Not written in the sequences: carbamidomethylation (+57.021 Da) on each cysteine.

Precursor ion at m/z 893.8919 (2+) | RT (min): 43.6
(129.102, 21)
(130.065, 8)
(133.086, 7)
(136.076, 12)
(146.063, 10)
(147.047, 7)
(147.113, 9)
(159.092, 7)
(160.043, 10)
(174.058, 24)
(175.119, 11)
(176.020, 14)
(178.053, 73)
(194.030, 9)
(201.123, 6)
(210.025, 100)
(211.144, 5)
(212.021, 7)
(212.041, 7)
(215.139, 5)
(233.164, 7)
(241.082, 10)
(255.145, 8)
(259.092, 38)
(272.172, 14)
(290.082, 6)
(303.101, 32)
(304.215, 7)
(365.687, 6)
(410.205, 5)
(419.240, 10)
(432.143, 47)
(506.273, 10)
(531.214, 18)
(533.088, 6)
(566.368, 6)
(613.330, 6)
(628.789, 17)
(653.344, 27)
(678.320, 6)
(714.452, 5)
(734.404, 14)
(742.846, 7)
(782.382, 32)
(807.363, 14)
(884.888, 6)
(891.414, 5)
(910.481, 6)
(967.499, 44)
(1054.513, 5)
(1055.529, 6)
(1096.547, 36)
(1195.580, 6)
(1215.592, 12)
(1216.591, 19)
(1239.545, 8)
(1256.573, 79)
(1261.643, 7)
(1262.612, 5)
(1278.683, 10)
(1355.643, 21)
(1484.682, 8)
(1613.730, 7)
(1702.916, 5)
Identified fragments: 175.12 y1 +R | 272.17 y2 +P | 419.24 y3 +F | 506.27 y4 +S | 653.34 y5 +F | 782.38 y6 +E | 910.48 y7 +K | 967.50 y8 +G | 1096.55 y9 +E | 1256.57 y10 +C | 628.79 y10++ | 1355.64 y11 +V | 678.32 y11++ | 1484.68 y12 +E | 742.85 y12++ | 1613.73 y13 +E | 807.36 y13++ | 174.06 b1 +[+42.0106]-M | 303.10 b2 +E | 432.14 b3 +E | 531.21 b4 +V | 255.15 y2-NH3 | 1239.55 y10-NH3 | 146.06 a1 | 884.89 prec-H2O++ | 241.08 internal EE-H2O | 259.09 internal EE | 290.08 internal CE
Proposed sequence: [+42.0106]-MEEVCEGKEFSFPR (confidence 0.99)
Modified residues: acetylation on the N-terminus
Calculated mass: 1785.7702 Da
Error: -0.5 ppm

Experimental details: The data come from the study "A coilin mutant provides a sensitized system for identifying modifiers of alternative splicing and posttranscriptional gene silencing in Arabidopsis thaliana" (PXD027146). The biological material was derived from Arabidopsis thaliana. Conditions of this sample: strain: Col-0; material: seedlings; time: 2 weeks old. The protein sample was treated with trypsin for digestion. The fragmentation method was HCD, and the measurements were made on Q Exactive.